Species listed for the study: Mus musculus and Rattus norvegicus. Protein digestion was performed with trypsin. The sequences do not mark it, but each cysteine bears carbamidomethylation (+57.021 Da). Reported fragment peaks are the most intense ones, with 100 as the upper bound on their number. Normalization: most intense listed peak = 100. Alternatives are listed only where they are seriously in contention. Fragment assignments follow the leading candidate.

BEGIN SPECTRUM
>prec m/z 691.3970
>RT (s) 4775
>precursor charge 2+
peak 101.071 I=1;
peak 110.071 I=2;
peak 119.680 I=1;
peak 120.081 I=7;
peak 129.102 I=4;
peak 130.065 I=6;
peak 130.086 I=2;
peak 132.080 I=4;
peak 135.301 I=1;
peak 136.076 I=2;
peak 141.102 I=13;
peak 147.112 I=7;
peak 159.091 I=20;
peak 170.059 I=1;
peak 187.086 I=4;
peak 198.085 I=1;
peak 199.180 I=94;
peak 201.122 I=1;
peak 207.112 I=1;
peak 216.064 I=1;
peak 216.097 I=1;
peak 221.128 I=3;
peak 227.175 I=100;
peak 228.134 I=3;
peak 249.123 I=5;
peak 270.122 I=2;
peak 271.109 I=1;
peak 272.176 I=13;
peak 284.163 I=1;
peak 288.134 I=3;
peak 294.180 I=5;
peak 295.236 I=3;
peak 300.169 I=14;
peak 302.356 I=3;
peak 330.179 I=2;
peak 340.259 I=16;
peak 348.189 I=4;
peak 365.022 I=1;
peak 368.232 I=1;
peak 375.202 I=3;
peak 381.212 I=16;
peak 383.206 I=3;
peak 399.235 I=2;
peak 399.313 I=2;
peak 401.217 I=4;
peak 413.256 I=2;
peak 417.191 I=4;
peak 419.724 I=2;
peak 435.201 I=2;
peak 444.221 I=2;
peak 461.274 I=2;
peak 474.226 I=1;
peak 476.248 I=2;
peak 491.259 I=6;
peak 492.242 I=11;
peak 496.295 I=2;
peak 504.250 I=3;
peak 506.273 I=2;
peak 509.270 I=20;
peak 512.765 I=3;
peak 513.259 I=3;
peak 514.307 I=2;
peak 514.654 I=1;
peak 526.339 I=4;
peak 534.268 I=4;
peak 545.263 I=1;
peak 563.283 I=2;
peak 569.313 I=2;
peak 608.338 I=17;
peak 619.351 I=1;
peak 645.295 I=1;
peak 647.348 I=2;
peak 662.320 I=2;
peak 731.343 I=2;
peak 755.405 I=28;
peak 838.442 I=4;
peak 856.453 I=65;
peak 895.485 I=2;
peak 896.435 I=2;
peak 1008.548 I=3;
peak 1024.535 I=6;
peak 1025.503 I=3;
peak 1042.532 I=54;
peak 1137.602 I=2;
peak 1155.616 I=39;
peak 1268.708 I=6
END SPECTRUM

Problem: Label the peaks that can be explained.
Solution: 101.071 is imm(Q) | 120.081 is imm(F) | 129.102 is y1-H2O | 130.086 is y1-NH3 | 147.112 is y1 | 159.091 is imm(W) | 198.085 is internal QS-H2O | 199.180 is a2 | 216.097 is internal QS | 221.128 is internal TF-CO | 227.175 is b2 | 228.134 is internal VQ | 249.123 is internal TF | 270.122 is internal WT-H2O | 272.176 is internal LW-CO | 288.134 is internal WT | 294.180 is y2 | 300.169 is internal LW | 330.179 is internal TFV-H2O | 340.259 is b3 | 348.189 is internal TFV | 375.202 is internal FVQ | 381.212 is y3 | 383.206 is internal LWT-H2O | 401.217 is internal LWT | 413.256 is internal LLW | 417.191 is internal WTF-H2O | 419.724 is y7-H2O 2+ | 435.201 is internal WTF | 476.248 is internal TFVQ | 491.259 is y4-H2O | 492.242 is y4-NH3 | 509.270 is y4 | 512.765 is y8-H2O 2+ | 513.259 is y8-NH3 2+ | 514.307 is internal LLWT | 526.339 is b4 | 534.268 is internal WTFV | 608.338 is y5 | 755.405 is y6 | 838.442 is y7-H2O | 856.453 is y7 | 1025.503 is y8-NH3 | 1042.532 is y8 | 1137.602 is y9-H2O | 1155.616 is y9 | 1268.708 is y10

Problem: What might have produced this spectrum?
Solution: ILLWTFVQSFK (high)

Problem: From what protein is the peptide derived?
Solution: Voltage-dependent R-type calcium channel subunit alpha-1E (Cacna1e, Q61290, Mus musculus), residues 1598 to 1608; the same sequence is also encoded elsewhere (other genes: 7).

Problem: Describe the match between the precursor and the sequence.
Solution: The calculated m/z comes out at 691.3976, for an error of -0.8 ppm.

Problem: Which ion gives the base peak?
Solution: At m/z 227.175 the ion is b2, which denotes the first 2 residues (IL), charge 1+.